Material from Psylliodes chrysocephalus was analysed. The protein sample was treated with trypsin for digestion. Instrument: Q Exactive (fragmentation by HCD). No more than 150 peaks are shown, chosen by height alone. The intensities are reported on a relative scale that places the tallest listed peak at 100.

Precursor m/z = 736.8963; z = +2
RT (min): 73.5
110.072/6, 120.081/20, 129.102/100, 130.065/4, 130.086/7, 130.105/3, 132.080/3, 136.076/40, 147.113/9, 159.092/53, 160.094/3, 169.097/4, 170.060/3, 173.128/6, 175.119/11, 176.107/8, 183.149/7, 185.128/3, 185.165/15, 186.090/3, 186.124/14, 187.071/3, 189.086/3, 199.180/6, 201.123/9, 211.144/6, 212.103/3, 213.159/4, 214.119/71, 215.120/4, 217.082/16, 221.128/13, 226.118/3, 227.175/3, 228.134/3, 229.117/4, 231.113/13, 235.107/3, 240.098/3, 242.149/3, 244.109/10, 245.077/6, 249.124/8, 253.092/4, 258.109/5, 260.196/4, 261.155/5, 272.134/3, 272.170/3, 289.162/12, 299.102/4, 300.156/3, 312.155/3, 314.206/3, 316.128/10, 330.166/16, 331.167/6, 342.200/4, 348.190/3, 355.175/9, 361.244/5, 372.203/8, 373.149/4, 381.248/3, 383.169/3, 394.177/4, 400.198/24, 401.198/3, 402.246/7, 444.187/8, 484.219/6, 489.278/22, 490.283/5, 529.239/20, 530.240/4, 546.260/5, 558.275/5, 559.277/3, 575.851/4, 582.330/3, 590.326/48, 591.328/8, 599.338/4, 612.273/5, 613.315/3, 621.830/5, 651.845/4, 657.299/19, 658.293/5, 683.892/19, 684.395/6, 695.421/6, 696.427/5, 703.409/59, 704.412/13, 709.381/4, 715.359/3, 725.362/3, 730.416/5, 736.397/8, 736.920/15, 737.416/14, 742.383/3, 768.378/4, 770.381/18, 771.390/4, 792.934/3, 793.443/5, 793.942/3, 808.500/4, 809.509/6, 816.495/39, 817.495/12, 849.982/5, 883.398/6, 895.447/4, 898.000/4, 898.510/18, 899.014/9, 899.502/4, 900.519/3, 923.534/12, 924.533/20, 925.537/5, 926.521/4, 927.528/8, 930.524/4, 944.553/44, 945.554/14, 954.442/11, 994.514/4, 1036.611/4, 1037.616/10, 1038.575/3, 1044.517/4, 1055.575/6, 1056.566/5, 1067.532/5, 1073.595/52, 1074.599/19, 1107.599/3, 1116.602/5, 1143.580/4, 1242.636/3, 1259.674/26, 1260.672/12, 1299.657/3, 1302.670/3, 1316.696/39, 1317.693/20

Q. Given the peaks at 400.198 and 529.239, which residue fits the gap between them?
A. Observed difference: 129.041. Matching residue: glutamate (E). Residue mass: 129.043.

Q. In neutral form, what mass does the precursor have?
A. 1471.778 Da, where the mass equals 2 times (m/z − 1.00728).

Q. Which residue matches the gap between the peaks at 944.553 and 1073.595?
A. Taking the difference yields 129.042, in agreement with glutamate (E), residue mass 129.043.

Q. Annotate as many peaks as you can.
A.
y1 175.119
y2 289.162
y3 402.246
y4 489.278
y5 590.326
y6 703.409
y7 816.495
y8 944.553
y9 1073.595
y10 1259.674
y11 1316.696
b2 214.119
b3 400.198
b4 529.239
b5 657.299
b6 770.381
y2-NH3 272.134
y8-NH3 927.528
y9-H2O 1055.575
y10-NH3^2 621.830
a1 129.102
a2 186.124
a3 372.203
a6 742.383
internal SI-CO 173.128
internal TS 189.086
internal LL-CO 199.180
internal SI 201.123
internal LL 227.175
internal IN 228.134
internal EQ-H2O 240.098
internal QL 242.149
internal GW 244.109
internal EQ 258.109
internal WE 316.128
internal GWE 373.149
internal WEQ 444.187
immonium W 159.092
a1+i 130.105
immonium W+i 160.094
b2+i 215.120
b3+i 401.198
y4+i 490.283
b4+i 530.240
y5+i 591.328
y6+i 704.412
b6+i 771.390
y7+i 817.495
y8+i 945.554
y9+i 1074.599
y10+i 1260.672
y11+i 1317.693

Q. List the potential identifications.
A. (cam)-VGWEQLLTSINR
Confidence: probable, 90%
Not ruled out: -

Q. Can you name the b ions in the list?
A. b2, b3, b4, b5 and b6.

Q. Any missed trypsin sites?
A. Zero missed sites.